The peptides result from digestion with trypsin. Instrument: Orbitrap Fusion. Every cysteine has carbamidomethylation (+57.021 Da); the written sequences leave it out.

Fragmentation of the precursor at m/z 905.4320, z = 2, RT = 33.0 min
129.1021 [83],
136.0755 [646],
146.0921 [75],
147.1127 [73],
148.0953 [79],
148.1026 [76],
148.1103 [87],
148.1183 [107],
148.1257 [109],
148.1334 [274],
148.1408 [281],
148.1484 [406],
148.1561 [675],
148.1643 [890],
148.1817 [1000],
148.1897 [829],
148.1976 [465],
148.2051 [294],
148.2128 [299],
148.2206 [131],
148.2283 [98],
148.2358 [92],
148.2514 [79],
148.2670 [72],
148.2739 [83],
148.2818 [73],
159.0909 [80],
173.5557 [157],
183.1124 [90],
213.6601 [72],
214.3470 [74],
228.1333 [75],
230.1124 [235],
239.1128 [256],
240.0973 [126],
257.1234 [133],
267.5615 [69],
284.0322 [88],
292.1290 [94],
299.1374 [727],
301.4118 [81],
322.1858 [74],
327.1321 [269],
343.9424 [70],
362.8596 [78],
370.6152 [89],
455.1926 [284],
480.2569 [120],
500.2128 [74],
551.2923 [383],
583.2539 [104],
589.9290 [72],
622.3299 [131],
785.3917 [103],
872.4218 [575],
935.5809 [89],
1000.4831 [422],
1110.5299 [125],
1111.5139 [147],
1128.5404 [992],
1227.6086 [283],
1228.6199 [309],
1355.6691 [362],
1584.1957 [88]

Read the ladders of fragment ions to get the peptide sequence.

Converting the precursor at m/z 905.4320 (2+) to neutral mass gives 1808.849 Da.

y ladder, starting at 19.018 for water plus a proton, read from the C-terminus:
y2 322.1858: +303.1680 = a gap that may be F + R (this step gives no order)
y4 480.2569: +158.0711 = a gap that may be A + S, or G + T (this step gives no order)
y5 551.2923: +71.0354 = A
y6 622.3299: +71.0376 = A
y7 785.3917: +163.0618 = Y
y8 872.4218: +87.0301 = S
y9 1000.4831: +128.0613 = Q
y10 1128.5404: +128.0573 = Q
y11 1227.6086: +99.0682 = V
y12 1355.6691: +128.0605 = Q
From the last y ion to the whole peptide (MH+): 454.19 = a stretch that the mass alone does not identify

For the b series, read from the N-terminus and start from a proton (1.007):
b2 327.1321: +326.1248 = perhaps Y + Y
b3 455.1926: +128.0605 = Q
b4 583.2539: +128.0613 = Q

Combined: {326.1248}QQVQQSYAA{158.0711}{303.1680}. These steps give only the mass of each gap.

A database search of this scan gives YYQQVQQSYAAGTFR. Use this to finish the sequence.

The gap of 326.1248 is YY, calculated 326.127.
The gap of 158.0711 is GT, calculated 158.069.
The gap of 303.1680 is FR, calculated 303.170.
The whole peptide comes to 1808.848 Da, against 1808.849 measured.

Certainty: 99%
Assignments: imm Y (136.0755); int(AGT) (230.1124); a2+ (299.1374); y2+ (322.1858); b2+ (327.1321); b3+ (455.1926); y4+ (480.2569); y5+ (551.2923); b4+ (583.2539); y6+ (622.3299); y7+ (785.3917); y8+ (872.4218); y9+ (1000.4831); y10-H2O+ (1110.5299); y10-NH3+ (1111.5139); y10+ (1128.5404); y11+ (1227.6086); y11+ isotope (1228.6199); y12+ (1355.6691)